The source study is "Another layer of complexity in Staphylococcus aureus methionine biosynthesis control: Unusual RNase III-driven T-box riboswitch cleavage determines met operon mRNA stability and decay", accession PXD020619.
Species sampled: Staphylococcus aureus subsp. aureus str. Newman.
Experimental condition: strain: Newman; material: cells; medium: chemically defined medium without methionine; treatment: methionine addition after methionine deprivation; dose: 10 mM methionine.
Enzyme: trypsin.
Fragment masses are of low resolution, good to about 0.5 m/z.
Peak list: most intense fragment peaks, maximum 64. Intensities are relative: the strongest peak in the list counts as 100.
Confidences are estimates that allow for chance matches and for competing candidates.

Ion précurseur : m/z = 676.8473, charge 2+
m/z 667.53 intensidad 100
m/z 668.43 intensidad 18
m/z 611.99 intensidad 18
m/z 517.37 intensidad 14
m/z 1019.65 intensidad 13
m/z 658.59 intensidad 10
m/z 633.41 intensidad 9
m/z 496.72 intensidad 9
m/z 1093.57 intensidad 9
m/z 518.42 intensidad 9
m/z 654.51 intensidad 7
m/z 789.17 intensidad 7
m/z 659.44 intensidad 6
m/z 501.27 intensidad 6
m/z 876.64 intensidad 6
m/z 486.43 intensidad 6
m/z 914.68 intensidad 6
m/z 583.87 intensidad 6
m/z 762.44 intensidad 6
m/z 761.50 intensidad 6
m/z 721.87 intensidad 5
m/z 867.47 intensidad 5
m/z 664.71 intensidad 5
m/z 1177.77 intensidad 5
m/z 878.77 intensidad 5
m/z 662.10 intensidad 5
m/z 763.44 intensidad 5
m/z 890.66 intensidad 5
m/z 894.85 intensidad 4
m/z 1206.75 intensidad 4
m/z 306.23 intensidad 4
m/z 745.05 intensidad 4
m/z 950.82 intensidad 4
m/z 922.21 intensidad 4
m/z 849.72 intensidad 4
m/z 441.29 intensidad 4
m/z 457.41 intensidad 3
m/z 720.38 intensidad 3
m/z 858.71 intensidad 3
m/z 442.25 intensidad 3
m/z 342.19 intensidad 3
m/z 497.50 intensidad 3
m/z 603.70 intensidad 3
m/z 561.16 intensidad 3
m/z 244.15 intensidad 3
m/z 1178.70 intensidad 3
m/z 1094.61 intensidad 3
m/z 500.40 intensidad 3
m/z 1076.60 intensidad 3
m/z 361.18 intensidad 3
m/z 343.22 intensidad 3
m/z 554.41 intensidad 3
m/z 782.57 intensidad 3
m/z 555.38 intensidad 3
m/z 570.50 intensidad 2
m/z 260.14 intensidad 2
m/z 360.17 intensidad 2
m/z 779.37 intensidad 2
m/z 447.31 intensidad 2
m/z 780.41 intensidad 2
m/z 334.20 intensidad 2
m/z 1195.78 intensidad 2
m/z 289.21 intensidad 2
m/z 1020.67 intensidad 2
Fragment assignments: p-H2O++ at 667.53, y(8) at 1019.65, y(5) at 633.41, b(8) at 1093.57, y(4) at 486.43, y(9)++ at 583.87, y(6) at 761.50, b(6) at 867.47, y(7) at 890.66, b(9) at 1206.75, a(2) at 306.23, b(5) at 720.38, b(8) iso1 at 1094.61, b(8)-NH3 at 1076.60, y(2) at 260.14, b(2) at 334.20, y(8) iso1 at 1020.67
Candidates:
1) WFEEKFPEIK [firm]
Mods: none
Molecular formula: C67H93N13O17
Monoisotopic mass: 1351.6812 Da
Precursor mass error: -0.9 ppm
Intensity explained: 44%
Bonds covered: 8 of 9
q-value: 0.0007
Protein: Peptide chain release factor 3 (prfC, A6QFN0)
Protein positions: 506-515
Precursor neutral mass: 1351.680 Da